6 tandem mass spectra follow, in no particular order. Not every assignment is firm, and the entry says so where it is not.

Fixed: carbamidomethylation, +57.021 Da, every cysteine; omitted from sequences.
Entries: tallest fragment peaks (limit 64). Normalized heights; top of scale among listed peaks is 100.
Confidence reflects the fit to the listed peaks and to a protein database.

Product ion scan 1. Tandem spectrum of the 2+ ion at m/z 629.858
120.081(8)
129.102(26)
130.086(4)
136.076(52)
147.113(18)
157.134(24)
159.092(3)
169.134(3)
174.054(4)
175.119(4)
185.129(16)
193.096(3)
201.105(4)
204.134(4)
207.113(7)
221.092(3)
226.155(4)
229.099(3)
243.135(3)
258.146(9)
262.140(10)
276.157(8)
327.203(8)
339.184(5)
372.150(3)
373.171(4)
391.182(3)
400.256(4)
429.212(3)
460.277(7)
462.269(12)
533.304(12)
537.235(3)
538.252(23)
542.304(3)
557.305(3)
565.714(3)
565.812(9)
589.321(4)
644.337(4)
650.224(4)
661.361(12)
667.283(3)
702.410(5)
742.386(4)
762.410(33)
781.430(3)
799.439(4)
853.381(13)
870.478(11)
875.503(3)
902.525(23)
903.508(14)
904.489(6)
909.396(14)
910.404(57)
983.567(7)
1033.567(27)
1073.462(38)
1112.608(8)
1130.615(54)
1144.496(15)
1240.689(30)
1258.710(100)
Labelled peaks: y1 (147.113), y2 (276.157), y4 (460.277), y5 (589.321), y6 (702.410), y8 (902.525), y9 (1033.567), y10 (1130.615), y10 2+ (565.812), b2 (226.155), b5 (557.305), b7 (799.439), b8 (870.478), b9 (983.567), b10 (1112.608), y1-H2O (129.102), y1-NH3 (130.086), y2-H2O (258.146), b3-H2O (339.184), b7-H2O (781.430), precursor (1258.710), internal PMSLI (542.304)
Proposed sequence: KPMSLIEALEK (prob. 0.99)
Modifications: none

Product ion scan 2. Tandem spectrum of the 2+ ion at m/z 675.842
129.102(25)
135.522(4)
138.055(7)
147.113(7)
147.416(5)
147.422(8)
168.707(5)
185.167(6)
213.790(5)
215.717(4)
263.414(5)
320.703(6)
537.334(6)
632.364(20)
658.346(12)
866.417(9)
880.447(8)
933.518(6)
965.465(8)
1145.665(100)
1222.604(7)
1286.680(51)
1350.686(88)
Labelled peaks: y1 (147.113), y7 (866.417), y8 (965.465), y10 (1222.604), y1-H2O (129.102)
Proposed sequence: KEQVDQVMM[Oxidation]VK (prob. 0.45) / KEQVDQVM[Oxidation]MVK (prob. 0.45)

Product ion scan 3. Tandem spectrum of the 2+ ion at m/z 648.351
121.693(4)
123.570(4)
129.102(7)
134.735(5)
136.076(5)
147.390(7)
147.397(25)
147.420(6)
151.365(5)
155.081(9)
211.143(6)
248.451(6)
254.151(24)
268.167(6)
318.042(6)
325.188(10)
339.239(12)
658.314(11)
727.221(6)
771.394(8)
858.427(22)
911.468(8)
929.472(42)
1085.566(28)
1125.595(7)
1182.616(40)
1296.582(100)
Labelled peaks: y6 (658.314), y7 (771.394), y8 (858.427), y9 (929.472), y11 (1085.566), y12 (1182.616), b2 (211.143), b3 (268.167), b10 (911.468), y1-H2O (129.102), internal PG (155.081), internal PGV (254.151), internal PGVA (325.188)
Proposed sequence: LPGVASISADTHK (prob. 0.99)
Modifications: none

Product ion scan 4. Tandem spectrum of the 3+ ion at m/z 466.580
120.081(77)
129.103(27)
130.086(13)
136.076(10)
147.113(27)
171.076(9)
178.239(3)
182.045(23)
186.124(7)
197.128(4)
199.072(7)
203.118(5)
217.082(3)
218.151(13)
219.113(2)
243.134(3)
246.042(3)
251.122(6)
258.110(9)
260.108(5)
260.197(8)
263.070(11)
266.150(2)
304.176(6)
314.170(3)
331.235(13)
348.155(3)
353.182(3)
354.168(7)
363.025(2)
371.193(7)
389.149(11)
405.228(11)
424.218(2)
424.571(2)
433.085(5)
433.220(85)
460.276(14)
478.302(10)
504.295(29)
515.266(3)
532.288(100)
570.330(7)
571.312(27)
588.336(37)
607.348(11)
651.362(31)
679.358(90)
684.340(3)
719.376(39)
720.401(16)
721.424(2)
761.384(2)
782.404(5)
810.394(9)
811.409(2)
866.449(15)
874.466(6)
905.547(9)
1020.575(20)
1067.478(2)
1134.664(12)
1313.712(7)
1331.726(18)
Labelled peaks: y1 (147.113), y2 (218.151), y3 (331.235), y4 (460.276), y5 (588.336), y6 (719.376), y7 (866.449), b2 (304.176), b3 (433.220), b4 (532.288), b5 (679.358), b6 (810.394), y1-H2O (129.103), y1-NH3 (130.086), y5-H2O (570.330), y5-NH3 (571.312), b4-NH3 (515.266), a3 (405.228), a4 (504.295), a5 (651.362), a6 (782.404), internal EL (243.134), internal QE (258.110), internal MQ (260.108), internal ELA (314.170), internal QEL-H2O (353.182), internal QEL (371.193), internal MQE (389.149), F immonium (120.081)
Proposed sequence: RFEVFMQELAK (prob. 0.99)
Modifications: none

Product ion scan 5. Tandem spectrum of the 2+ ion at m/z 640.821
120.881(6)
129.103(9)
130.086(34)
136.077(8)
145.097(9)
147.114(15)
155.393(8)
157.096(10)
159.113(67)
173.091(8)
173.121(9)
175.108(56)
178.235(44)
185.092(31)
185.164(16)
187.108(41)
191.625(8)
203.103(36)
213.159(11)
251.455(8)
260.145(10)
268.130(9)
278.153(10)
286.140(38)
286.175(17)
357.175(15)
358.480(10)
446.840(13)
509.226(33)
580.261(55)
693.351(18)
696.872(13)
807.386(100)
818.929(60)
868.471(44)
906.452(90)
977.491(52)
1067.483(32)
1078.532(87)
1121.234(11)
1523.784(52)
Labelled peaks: y1 (147.114), y2 (278.153), y4 (509.226), y5 (580.261), y6 (693.351), y7 (807.386), y8 (906.452), y9 (977.491), y10 (1078.532), b2 (203.103), y1-H2O (129.103), y1-NH3 (130.086), y2-H2O (260.145), b2-H2O (185.092), b3-H2O (286.140), b4-H2O (357.175), a2 (175.108), internal TA-CO (145.097), internal TA (173.091)
Proposed sequence: TTTAVNLACAMK (prob. 0.99)
Modifications: only the fixed ones

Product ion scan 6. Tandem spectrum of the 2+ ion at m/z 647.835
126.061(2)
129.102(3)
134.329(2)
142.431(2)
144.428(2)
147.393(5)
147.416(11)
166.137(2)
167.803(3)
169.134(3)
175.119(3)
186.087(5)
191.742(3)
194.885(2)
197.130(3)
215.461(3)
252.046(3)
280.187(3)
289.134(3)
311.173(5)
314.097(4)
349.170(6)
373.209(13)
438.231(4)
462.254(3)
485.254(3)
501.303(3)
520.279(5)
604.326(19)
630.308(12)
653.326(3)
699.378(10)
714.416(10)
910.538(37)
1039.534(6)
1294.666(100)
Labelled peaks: y3 (373.209), y4 (501.303), y6 (714.416), y8 (910.538), b3 (314.097), y1-H2O (129.102), precursor (1294.666), internal PVN (311.173)
Proposed sequence: [Gln->pyro-Glu]-QDSAPVNVKPEK (prob. 0.90)
Modifications: cyclisation to pyroglutamate on the N-terminus

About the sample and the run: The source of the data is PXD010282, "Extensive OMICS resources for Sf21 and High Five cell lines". Species in the dataset: Spodoptera frugiperda and Trichoplusia ni. Digestion protease: trypsin. The software merged each recognised isotope cluster into one peak at charge 1.